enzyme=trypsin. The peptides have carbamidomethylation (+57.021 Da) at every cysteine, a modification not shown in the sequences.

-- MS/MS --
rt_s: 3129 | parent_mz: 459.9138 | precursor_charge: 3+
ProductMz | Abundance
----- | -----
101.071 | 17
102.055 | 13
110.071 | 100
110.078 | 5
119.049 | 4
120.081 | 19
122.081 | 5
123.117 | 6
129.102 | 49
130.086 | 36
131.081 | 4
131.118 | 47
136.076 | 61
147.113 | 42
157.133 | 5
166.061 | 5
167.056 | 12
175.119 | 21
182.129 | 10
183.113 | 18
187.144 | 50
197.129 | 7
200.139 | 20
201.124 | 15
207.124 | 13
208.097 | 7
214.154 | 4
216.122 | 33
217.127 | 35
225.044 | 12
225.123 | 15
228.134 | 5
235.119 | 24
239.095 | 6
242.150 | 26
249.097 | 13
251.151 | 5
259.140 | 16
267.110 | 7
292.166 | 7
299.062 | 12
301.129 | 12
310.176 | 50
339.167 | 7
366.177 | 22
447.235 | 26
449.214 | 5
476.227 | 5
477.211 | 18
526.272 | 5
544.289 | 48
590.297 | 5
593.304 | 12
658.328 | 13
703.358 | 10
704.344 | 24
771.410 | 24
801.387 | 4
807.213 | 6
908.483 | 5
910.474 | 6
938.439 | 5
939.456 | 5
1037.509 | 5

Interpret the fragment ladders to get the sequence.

The precursor at m/z 459.9138, charge 3+, has a neutral mass of 1376.720 Da.

Reading the y ions from the C-terminus, with water plus a proton (19.018) as the start:
y1 147.113: +128.095 = K
y2 310.176: +163.063 = Y
y3 447.235: +137.059 = H
y4 544.289: +97.054 = P
y5 658.328: +114.039 = N
y6 771.410: +113.082 = L/I
y7 908.483: +137.073 = H
y8 1037.509: +129.026 = E
Whole peptide (MH+) minus the last y ion: 340.22 = an unassigned stretch

Reading, N- to C-terminus: <gap 340.22>EHLNPHYK (unresolved stretches are given as masses). Mass does not tell L from I, so L stands for either.

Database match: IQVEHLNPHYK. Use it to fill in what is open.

- IQV: calculated 340.211, observed 340.22
The peptide's calculated mass is 1376.720 Da.

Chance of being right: 99%
Fragment ions:
* 147.113 = y(1)
* 310.176 = y(2)
* 447.235 = y(3)
* 544.289 = y(4)
* 658.328 = y(5)
* 771.410 = y(6)
* 908.483 = y(7)
* 1037.509 = y(8)
* 242.150 = b(2)
* 129.102 = y(1)-H2O
* 130.086 = y(1)-NH3
* 292.166 = y(2)-H2O
* 225.123 = b(2)-NH3
* 590.297 = b(5)-NH3
* 526.272 = b(9)-NH3^2+
* 214.154 = a(2)
* 200.139 = int. QV-CO
* 207.124 = int. PH-CO
* 228.134 = int. QV
* 235.119 = int. PH
* 249.097 = int. EH-H2O
* 251.151 = int. HL
* 267.110 = int. EH
* 301.129 = int. HY
* 366.177 = int. VEH
* 101.071 = immonium Q
* 102.055 = immonium E
* 110.071 = immonium H
* 136.076 = immonium Y